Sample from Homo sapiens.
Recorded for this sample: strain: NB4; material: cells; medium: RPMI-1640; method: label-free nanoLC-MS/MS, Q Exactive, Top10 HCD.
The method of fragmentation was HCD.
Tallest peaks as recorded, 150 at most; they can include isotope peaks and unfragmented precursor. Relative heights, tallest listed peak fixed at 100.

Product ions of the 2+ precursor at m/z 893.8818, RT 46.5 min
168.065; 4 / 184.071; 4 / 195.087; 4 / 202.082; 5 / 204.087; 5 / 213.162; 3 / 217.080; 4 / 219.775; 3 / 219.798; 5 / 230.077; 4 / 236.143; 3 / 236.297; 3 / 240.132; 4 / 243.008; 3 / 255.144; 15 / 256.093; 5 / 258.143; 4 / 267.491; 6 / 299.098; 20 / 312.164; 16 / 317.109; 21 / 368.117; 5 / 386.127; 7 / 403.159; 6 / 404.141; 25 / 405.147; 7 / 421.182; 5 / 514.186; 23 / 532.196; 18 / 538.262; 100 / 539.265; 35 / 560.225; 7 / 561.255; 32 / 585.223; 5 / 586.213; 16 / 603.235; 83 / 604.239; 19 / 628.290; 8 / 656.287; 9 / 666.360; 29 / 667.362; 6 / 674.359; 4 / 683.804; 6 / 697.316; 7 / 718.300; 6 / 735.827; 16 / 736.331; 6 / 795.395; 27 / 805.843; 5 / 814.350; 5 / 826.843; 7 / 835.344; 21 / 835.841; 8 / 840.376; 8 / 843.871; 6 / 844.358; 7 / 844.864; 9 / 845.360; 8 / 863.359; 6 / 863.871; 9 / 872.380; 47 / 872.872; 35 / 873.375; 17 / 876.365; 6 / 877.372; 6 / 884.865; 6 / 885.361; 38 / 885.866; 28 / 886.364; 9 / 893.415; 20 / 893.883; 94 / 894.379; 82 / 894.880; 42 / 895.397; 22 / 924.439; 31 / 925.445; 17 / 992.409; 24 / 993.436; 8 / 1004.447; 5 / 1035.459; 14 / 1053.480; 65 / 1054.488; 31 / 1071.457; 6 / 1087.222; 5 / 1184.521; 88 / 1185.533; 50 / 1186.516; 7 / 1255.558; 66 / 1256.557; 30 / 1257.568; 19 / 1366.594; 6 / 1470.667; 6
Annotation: 255.144 is y2 +HV, 312.164 is y3 +G, 538.262 is y5 +PE, 666.360 is y6 +K, 795.395 is y7 +E, 924.439 is y8 +E, 1053.480 is y9 +E, 1184.521 is y10 +M, 1255.558 is y11 +A, 628.290 is y11²⁺, 735.827 is y13²⁺ +SQ, 843.871 is y15²⁺ +TD, 202.082 is b2 +[+43.0058]-GT, 317.109 is b3 +D, 404.141 is b4 +S, 532.196 is b5 +Q, 603.235 is b6 +A, 835.344 is b15²⁺, 1035.459 is y9-H2O, 1366.594 is y12-NH3, 683.804 is y12-NH3²⁺, 184.071 is b2-H2O, 299.098 is b3-H2O, 386.127 is b4-H2O, 514.186 is b5-H2O, 585.223 is b6-H2O, 586.213 is b6-NH3, 884.865 is precursor-H2O²⁺, 885.361 is precursor-NH3²⁺, 893.883 is precursor²⁺, 195.087 is GH internal, 217.080 is TD internal, 240.132 is EK-H2O internal, 258.143 is EK internal, 421.182 is PEGH internal, 405.147 is b4 isotope, 539.265 is y5 isotope, 604.239 is b6 isotope, 667.362 is y6 isotope, 736.331 is y13²⁺ isotope, 835.841 is b15²⁺ isotope, 885.866 is precursor-NH3²⁺ isotope, 886.364 is precursor-NH3²⁺ 2nd isotope, 894.379 is precursor²⁺ isotope, 894.880 is precursor²⁺ 2nd isotope, 925.445 is y8 isotope, 1054.488 is y9 isotope, 1185.533 is y10 isotope, 1256.557 is y11 isotope, 1257.568 is y11 2nd isotope
Sequences that fit: {"[+43.0058]-GTDSQAMEEEKPEGHV": 0.99}
PTMs: carbamylation on the N-terminus
Molecular formula: C71H111N21O31S
Calculated mass: 1785.7476 Da
Share of listed intensity explained: 76%
Source protein: Peptidyl-prolyl cis-trans isomerase FKBP5 (FKBP5, Q13451)